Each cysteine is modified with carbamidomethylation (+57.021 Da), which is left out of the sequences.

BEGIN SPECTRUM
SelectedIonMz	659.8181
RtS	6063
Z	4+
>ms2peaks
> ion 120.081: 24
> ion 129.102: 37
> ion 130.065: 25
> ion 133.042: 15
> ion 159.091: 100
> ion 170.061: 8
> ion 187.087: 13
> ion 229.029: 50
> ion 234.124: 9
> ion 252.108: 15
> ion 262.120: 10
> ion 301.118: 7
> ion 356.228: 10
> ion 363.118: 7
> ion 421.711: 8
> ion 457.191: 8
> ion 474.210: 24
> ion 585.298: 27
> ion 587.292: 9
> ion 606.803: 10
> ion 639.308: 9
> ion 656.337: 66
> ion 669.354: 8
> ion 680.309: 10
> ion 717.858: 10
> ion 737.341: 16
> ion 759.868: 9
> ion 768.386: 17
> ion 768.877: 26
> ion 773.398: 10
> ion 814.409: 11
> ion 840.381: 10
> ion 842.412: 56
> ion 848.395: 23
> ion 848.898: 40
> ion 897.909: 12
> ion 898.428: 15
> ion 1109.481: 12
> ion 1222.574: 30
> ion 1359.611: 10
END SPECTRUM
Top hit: KNINDAWVCTNDMFRLALHNFG
P(correct): 0.90
Monoisotopic mass: 2635.2424 Da
Explained intensity: 62%
Cleavages seen: 9 of 21
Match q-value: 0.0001
Ion assignments: immonium F at 120.081, immonium C(cam) at 133.042, immonium W at 159.091, NF-CO internal at 234.124, HN internal at 252.108, NF internal at 262.120, b3 at 356.228, b7^2 at 421.711, y4-NH3 at 457.191, y4 at 474.210, b5 at 585.298, y5 at 587.292, b6-NH3 at 639.308, b6 at 656.337, y12^2 at 717.858, y13-NH3^2 at 759.868, y13^2 at 768.386, b7 at 842.412, y14^2 at 848.395, y14^2 M+1 at 848.898, y15^2 at 897.909

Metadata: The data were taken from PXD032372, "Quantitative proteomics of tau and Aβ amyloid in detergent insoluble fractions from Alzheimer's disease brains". In terms of species, the sample is from Homo sapiens. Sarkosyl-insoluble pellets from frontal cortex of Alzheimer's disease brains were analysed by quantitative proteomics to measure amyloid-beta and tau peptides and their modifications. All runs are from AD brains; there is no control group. The sample: material: frontal cortex; clinical group: Alzheimer's disease. Digest: Lys-N. Mass spectrometer Orbitrap Eclipse, fragmentation HCD.